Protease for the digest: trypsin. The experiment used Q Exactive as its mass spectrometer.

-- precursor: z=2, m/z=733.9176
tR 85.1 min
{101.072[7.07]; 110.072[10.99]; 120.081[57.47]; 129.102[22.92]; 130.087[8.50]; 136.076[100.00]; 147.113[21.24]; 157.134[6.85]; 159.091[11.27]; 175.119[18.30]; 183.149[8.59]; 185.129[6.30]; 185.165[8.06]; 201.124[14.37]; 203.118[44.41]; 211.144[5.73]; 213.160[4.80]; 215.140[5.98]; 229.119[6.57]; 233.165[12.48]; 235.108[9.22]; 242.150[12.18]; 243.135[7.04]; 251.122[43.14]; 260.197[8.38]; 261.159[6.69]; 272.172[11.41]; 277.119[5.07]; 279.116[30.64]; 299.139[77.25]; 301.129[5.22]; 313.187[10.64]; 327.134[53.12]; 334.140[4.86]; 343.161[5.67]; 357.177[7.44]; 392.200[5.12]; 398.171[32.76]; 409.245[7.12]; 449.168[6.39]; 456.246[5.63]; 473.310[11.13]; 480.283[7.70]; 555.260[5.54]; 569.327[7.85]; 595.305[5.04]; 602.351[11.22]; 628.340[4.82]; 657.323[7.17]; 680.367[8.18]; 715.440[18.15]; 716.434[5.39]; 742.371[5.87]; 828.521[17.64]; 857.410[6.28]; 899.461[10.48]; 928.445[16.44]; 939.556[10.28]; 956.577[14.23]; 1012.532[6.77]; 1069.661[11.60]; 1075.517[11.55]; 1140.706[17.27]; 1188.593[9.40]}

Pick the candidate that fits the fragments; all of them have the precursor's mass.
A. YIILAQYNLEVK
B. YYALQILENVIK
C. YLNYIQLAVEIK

B = YYALQILENVIK.

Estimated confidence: 0.99
Ion assignments: 101.072: imm Q | 129.102: y1-H2O | 130.087: y1-NH3 | 136.076: imm Y | 147.113: y1 | 157.134: internal AL-CO | 185.129: internal AL | 185.165: internal VI-CO | 213.160: internal VI | 215.140: internal LE-CO | 235.108: internal YA | 242.150: internal LQ | 243.135: internal LE | 260.197: y2 | 299.139: a2 | 313.187: internal ALQ | 327.134: b2 | 343.161: internal ENV | 357.177: internal LEN | 398.171: b3 | 456.246: internal LENV | 473.310: y4 | 602.351: y5 | 715.440: y6 | 828.521: y7 | 939.556: y8-NH3 | 956.577: y8 | 1069.661: y9 | 1140.706: y10
Likely interfering peptide: FMLFADFDAYVK, charge 2, m/z 733.85; its peaks: 279.116: b2 | 392.200: b3 | 409.245: y3 | 480.283: y4 | 595.305: y5 | 857.410: y7 | 928.445: y8 | 1075.517: y9 | 1188.593: y10